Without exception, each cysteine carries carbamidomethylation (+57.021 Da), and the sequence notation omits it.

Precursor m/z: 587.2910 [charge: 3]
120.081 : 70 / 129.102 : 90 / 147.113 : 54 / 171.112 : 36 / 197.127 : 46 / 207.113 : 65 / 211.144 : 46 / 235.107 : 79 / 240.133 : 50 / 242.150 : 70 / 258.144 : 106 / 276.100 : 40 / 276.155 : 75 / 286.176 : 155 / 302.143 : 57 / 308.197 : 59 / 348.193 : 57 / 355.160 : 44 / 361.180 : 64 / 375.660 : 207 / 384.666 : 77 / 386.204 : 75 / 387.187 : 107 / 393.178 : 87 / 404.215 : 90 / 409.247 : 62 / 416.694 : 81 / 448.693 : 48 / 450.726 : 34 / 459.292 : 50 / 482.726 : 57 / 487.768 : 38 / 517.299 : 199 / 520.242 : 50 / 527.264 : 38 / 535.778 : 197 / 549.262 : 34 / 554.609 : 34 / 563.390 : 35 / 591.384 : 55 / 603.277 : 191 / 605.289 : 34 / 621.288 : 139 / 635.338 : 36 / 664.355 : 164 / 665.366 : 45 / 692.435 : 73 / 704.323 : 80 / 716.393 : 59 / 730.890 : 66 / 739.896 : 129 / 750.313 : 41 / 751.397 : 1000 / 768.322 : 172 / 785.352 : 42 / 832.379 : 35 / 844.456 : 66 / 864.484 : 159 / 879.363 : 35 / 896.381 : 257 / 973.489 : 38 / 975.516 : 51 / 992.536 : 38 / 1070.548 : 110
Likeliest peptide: KEDFTM[Oxidation]QISFLQEK
Estimated probability: 99%
Not ruled out: none
Elemental formula: C78H122N18O26S
Calculated monoisotopic mass: 1758.8498 Da
Precursor mass error: +0.8 ppm
Matched intensity: 66%
Protein: A-kinase anchor protein 9 (AKAP9, Q99996)
Observed mass: 1758.851 Da
Residues whose order the peaks leave open: K1-E2, D3-F4, S9-F10
Peak assignments: [(120.081, "imm(F)"), (129.102, "y(1)-H2O"), (147.113, "y(1)"), (207.113, "SF-CO internal"), (235.107, "SF internal"), (240.133, "b(2)-H2O"), (242.150, "QI internal"), (258.144, "b(2)"), (276.100, "M[Oxidation]Q internal"), (276.155, "y(2)"), (302.143, "b(5)-H2O 2+"), (348.193, "ISF internal"), (355.160, "b(3)-H2O"), (375.660, "b(6)-H2O 2+"), (384.666, "b(6) 2+"), (386.204, "y(3)-H2O"), (387.187, "y(3)-NH3"), (404.215, "y(3)"), (448.693, "b(7) 2+"), (487.768, "y(8)-H2O 2+"), (517.299, "y(4)"), (520.242, "b(4)"), (603.277, "b(5)-H2O"), (621.288, "b(5)"), (704.323, "b(6)-CH4SO"), (750.313, "b(6)-H2O"), (751.397, "y(6)"), (768.322, "b(6)"), (832.379, "b(7)-CH4SO"), (864.484, "y(7)"), (879.363, "b(7)-NH3"), (896.381, "b(7)"), (975.516, "y(8)-NH3"), (992.536, "y(8)")]

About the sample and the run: Derived from Homo sapiens. Cleavage enzyme: trypsin. MS/MS fragmentation: HCD.